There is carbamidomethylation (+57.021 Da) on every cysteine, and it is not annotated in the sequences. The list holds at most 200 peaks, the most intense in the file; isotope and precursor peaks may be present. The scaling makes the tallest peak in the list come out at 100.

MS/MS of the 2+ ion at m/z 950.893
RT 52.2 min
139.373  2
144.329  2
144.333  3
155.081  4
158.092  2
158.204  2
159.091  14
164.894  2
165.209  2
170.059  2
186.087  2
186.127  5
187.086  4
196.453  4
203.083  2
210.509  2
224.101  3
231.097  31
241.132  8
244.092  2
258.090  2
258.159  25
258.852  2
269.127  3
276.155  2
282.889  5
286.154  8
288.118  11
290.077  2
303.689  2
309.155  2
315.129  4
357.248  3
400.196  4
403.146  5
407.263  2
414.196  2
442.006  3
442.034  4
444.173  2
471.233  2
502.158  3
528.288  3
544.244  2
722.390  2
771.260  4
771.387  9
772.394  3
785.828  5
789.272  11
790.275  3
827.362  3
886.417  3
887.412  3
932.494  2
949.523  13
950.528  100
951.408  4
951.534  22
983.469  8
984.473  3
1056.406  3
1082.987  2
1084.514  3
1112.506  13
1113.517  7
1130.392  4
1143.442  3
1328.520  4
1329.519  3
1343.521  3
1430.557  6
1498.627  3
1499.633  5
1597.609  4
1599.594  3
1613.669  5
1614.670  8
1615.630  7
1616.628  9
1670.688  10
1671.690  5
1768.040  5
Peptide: WVNASGRPDEPCEDGPD
Probability correct: 99%
Modifications: only the fixed ones
Bond coverage: 10 of 16
From protein: Alpha-adducin (ADD1, A0A671VUE0)
Taxon: Sparus aurata
Termini: one end was not made by the enzyme
Fragment assignments: y2 231.097, y3 288.118, y4 403.146, y7 789.272, y10 1130.392, y12 1343.521, y13 1430.557, y15 1615.630, b2 286.154, b3 400.196, b4 471.233, b7 771.387, b9 983.469, b10 1112.506, b13 1498.627, b14 1613.669, b15 1670.688, y7-H2O 771.260, y15-H2O 1597.609, a2 258.159, a10 1084.514, internal-GP 155.081, internal-NA-CO 158.092, internal-NA 186.087, internal-PC 258.090, internal-DEPC 502.158, imm(W) 159.091, b7+i 772.394, y7+i 790.275, b9+i 984.473, b10+i 1113.517, b13+i 1499.633, b14+i 1614.670, y15+i 1616.628, b15+i 1671.690

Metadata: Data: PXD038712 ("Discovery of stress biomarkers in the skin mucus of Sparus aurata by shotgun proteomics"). The sample analysed here came from Sparus aurata. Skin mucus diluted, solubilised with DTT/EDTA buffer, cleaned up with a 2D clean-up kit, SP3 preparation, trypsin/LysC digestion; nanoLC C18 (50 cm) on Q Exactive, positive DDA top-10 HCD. Conditions of this sample: material: skin mucus; treatment: repeated net-handling. Peptides were produced with trypsin as the protease. MS instrument: Q Exactive.